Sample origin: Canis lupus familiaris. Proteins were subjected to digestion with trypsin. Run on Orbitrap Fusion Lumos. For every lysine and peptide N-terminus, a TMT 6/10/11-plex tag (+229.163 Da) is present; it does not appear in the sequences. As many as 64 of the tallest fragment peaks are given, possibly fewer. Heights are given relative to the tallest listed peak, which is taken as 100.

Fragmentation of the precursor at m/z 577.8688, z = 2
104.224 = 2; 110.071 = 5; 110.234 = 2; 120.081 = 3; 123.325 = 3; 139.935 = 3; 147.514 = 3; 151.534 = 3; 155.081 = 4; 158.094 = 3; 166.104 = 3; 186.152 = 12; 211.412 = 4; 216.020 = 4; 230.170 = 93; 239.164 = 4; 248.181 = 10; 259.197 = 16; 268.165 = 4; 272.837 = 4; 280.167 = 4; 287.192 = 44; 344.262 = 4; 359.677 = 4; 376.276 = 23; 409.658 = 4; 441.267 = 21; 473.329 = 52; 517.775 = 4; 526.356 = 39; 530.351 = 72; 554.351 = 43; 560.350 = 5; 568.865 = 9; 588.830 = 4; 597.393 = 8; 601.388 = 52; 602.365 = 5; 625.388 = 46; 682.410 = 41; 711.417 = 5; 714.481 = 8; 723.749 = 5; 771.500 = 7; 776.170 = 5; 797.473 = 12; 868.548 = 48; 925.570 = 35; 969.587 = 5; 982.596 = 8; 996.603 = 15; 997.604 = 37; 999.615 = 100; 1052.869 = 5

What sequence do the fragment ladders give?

The precursor ion (m/z 577.8688, charge 2+) has a neutral mass of 1153.723 Da.

y series, reading in from the C-terminus, initial value water plus a proton (19.018):
y1 376.276: +357.258 = K(+229.16)
y2 473.329: +97.053 = P
y3 530.351: +57.022 = G
y4 601.388: +71.037 = A
y6 771.500: +170.112 = tentatively A + V, or G + L/I, order unknown
y7 868.548: +97.048 = P
Remainder from the last y ion to MH+: 286.18 = G with the terminal +229.16

In the b series, reading runs from the N-terminus and begins at a proton (1.007):
b1 287.192: +286.185 = G with the terminal +229.16
b3 441.267: +154.075 = tentatively G + P, order unknown
b4 554.351: +113.084 = L/I
b5 625.388: +71.037 = A
b6 682.410: +57.022 = G
Gap between the last b ion and the whole peptide (MH+, less water): 454.31 = tentatively K(+229.16) + P, order unknown

b 441.267 plus y 771.500 differs from the neutral mass plus two protons by 57.03 = G

Answer: the peptide is GPGLAGPK, with calculated mass 1153.722 Da. The ladders do not distinguish L from I.

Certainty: confident
Labelled peaks: 230.170 tag ion | 530.351 y3 | 473.329 y2 | 601.388 y4 | 868.548 y7 | 625.388 b5 | 287.192 b1 | 554.351 b4 | 682.410 b6 | 526.356 a4 | 376.276 y1 | 441.267 b3 | 259.197 a1 | 568.865 precursor-H2O++ | 597.393 a5 | 771.500 y6 | 155.081 PG internal | 268.165 PGL internal